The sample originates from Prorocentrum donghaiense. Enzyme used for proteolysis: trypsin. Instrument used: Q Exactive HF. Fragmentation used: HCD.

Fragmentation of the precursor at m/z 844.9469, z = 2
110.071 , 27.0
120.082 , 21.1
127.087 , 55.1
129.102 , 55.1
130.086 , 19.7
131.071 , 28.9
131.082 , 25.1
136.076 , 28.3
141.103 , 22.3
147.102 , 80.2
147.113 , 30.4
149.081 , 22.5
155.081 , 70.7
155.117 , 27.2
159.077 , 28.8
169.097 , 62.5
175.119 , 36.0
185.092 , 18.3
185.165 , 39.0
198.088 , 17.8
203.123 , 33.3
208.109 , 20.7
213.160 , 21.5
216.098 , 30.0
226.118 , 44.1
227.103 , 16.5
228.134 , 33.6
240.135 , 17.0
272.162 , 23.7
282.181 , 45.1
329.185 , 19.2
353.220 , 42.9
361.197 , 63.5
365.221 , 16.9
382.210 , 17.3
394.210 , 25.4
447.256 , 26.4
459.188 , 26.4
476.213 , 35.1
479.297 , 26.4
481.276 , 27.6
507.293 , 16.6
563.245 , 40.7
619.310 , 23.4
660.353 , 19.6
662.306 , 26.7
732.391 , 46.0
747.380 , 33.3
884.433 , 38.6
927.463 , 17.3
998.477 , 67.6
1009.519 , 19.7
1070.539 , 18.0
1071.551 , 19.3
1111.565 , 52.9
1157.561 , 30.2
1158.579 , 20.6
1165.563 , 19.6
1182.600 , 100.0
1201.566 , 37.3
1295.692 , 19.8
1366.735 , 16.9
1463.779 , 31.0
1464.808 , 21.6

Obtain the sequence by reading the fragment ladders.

The precursor at m/z 844.9469 with charge 2+ has a neutral mass of 1687.879 Da.

The y series is read from the C-terminus and starts from water plus a proton (19.018):
y1 175.119: +156.101 = R
y2 361.197: +186.078 = W
y ion 660.353: +299.156 = a gap that may be L/I + W (this step gives no order)
y ion 747.380: +87.027 = S
y ion 884.433: +137.053 = H
y ion 998.477: +114.044 = N
y ion 1111.565: +113.088 = L/I
y ion 1182.600: +71.035 = A
y ion 1295.692: +113.092 = L/I
y ion 1366.735: +71.043 = A
y ion 1463.779: +97.044 = P
Difference between MH+ and the last y ion: 225.11 = a gap that may be P + Q (this step gives no order)

Reading from the N-terminal end, the b series starts at a proton (1.007):
b2 155.081: +154.074 = a gap that may be G + P (this step gives no order)
b3 226.118: +71.037 = A
b5 394.210: +168.092 = a gap that may be A + P (this step gives no order)
b6 507.293: +113.083 = L/I

The steps fix [gap 154.074]APALALNHS[gap 299.156]WR, where a mass stands for residues that they leave open. Read L as L or I.

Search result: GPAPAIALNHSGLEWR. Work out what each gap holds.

GP accounts for the 154.074 gap (calc. 154.074).
GLE accounts for the 299.156 gap (calc. 299.148).
Its calculated mass is 1687.879 Da, and the precursor gives 1687.879.

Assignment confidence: 0.99
Labelled peaks:
Imm-H 110.071
a2 127.087
b2 155.081
y1 175.119
b3-H2O 208.109
b3 226.118
APA internal 240.135
PAI internal 282.181
APAI internal 353.220
y2 361.197
b5 394.210
a6 479.297
b6 507.293
y5 660.353
y13++ 732.391
y6 747.380
y7 884.433
y8 998.477
y9 1111.565
y10-NH3 1165.563
y10 1182.600
y11 1295.692
y12 1366.735
y13 1463.779